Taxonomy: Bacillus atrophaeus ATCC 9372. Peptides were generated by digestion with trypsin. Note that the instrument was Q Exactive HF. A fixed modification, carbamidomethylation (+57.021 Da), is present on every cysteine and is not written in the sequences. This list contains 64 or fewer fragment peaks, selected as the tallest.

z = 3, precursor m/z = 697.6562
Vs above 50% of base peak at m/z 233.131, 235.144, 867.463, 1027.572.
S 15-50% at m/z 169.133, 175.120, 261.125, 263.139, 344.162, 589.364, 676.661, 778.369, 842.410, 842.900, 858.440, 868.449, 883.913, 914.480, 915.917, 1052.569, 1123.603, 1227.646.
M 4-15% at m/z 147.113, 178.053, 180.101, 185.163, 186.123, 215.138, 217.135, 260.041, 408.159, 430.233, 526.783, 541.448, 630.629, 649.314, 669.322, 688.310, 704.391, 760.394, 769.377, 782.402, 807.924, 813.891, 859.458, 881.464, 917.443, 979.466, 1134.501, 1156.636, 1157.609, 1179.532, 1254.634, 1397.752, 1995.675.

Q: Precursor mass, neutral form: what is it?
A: Computed: 2089.947 Da. Method: (m/z − 1.00728) × 3.

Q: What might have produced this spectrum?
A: M[+15.9949]LM[+15.9949]GAGDEMAGKYDLTSLR (almost certain, 99%)

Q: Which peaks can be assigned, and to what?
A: y1 +R = 175.120, y5 = 589.364, y6 +D = 704.391, y7 +Y = 867.463, y9 +GK = 1052.569, y9++ = 526.783, y10 +A = 1123.603, y11 +M = 1254.634, y14++ +GDE = 778.369, y15++ +A = 813.891, y16++ +G = 842.410, y17++ +M[+15.9949] = 915.917, b2 +M[+15.9949]L = 261.125, b3 +M[+15.9949] = 408.159, y14-H2O++ = 769.377, y17-CH4SO++ = 883.913, b3-CH4SO = 344.162, a2 = 233.131